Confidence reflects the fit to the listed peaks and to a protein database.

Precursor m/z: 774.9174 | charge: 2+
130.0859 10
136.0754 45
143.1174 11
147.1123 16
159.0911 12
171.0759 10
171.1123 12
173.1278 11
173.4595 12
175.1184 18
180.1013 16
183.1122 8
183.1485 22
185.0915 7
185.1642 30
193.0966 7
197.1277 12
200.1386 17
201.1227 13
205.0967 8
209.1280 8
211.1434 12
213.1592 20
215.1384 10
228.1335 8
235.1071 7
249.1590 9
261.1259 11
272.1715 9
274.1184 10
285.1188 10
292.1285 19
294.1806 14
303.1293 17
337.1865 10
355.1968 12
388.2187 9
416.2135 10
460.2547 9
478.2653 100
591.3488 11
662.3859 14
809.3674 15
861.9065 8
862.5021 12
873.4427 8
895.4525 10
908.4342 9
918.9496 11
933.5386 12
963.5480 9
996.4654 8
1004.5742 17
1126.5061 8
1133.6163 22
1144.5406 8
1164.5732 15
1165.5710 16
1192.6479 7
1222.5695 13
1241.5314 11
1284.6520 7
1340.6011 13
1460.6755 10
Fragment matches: 147.1123 y1, 294.1806 y2, 478.2653 y4, 591.3488 y5, 662.3859 y6, 862.5021 y8, 933.5386 y9, 1004.5742 y10, 1133.6163 y11, 303.1293 b3, 416.2135 b4, 130.0859 y1-NH3, 460.2547 y4-H2O, 171.0759 b2-H2O, 285.1188 b3-H2O, 388.2187 a4
Peptide call: STNIEAATVAIPSFK
Reliability: 99%
Modifications: none | Monoisotopic mass: 1547.8195 Da | Precursor mass error: +0.5 ppm | Explained intensity: 33% | Bonds covered: 10 of 14 | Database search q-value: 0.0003 | Observed mass: 1547.820 Da | Order not fixed by the main ion series: S1-N3, T8-V9, P12-S13

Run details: The proteins underwent trypsin digestion. Fragmentation was carried out by HCD, with Orbitrap Fusion as the instrument.